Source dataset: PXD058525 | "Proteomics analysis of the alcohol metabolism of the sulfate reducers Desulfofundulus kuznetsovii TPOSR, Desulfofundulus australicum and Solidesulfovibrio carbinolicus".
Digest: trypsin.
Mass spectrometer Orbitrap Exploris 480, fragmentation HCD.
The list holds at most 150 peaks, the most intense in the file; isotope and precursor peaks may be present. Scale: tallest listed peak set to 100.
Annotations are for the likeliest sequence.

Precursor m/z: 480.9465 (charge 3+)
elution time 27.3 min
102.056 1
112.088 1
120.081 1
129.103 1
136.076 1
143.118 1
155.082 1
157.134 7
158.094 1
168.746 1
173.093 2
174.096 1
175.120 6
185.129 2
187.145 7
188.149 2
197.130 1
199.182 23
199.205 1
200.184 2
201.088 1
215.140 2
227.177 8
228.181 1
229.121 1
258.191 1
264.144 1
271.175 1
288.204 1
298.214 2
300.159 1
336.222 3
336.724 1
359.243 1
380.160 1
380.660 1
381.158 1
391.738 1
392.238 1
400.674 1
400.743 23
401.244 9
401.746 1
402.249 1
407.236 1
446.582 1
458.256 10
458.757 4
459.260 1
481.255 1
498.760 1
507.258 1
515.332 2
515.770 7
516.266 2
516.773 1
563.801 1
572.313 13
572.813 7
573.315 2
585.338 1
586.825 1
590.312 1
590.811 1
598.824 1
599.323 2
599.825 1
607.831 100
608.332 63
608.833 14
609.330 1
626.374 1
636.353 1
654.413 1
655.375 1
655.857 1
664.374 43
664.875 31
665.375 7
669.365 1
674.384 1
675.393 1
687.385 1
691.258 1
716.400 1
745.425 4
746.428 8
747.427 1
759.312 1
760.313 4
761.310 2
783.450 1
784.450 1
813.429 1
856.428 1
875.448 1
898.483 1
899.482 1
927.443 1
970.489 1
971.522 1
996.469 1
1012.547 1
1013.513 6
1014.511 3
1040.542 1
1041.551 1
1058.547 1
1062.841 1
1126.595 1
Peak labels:
mz,ion
102.056,imm. E
112.088,imm. R-NH3
157.134,int. LA-CO
158.094,y(1)-NH3
175.120,y(1)
185.129,int. LA
199.182,a(2)
200.184,a(2) 13C
227.177,b(2)
228.181,b(2) 13C
229.121,int. ID
271.175,y(2)-NH3
288.204,y(2)
298.214,b(3)
300.159,int. AID
336.222,y(5)^2
336.724,y(5)^2 13C
391.738,y(6)-H2O^2
392.238,y(6)-H2O^2 13C
400.743,y(6)^2
401.244,y(6)^2 13C
401.746,y(6)^2 13C2
402.249,y(6)^2 13C3
458.256,y(7)^2
458.757,y(7)^2 13C
459.260,y(7)^2 13C2
507.258,y(8)-NH3^2
515.332,y(4)
515.770,y(8)^2
563.801,y(9)-NH3^2
572.313,y(9)^2
572.813,y(9)^2 13C
573.315,y(9)^2 13C2
598.824,y(10)-H2O^2
599.323,y(10)-NH3^2
599.825,y(10)-NH3^2 13C
607.831,y(10)^2
608.332,y(10)^2 13C
608.833,y(10)^2 13C2
609.330,y(10)^2 13C3
654.413,y(5)-NH3
655.375,y(11)-H2O^2
655.857,y(11)-NH3^2
664.374,y(11)^2
664.875,y(11)^2 13C
665.375,y(11)^2 13C2
783.450,y(6)-NH3
784.450,y(6)-NH3 13C
898.483,y(7)-NH3
899.482,y(7)-NH3 13C
1013.513,y(8)-NH3
1014.511,y(8)-NH3 13C
1126.595,y(9)-NH3
Candidates, best first:
1. ILAIDDERINLR 99%
PTMs: none
Molecular formula: C62H109N19O20
Calculated mass: 1439.8096 Da
Error: +5.6 ppm
Share of listed intensity explained: 86%
Backbone bonds with an ion: 10 of 11
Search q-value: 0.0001
Protein: Two-component system response regulator (C3Y92_15415, A0A4P6HS41)
Residues: 7-18
Observed mass: 1439.818 Da
Residues whose order the peaks leave open: I9-N10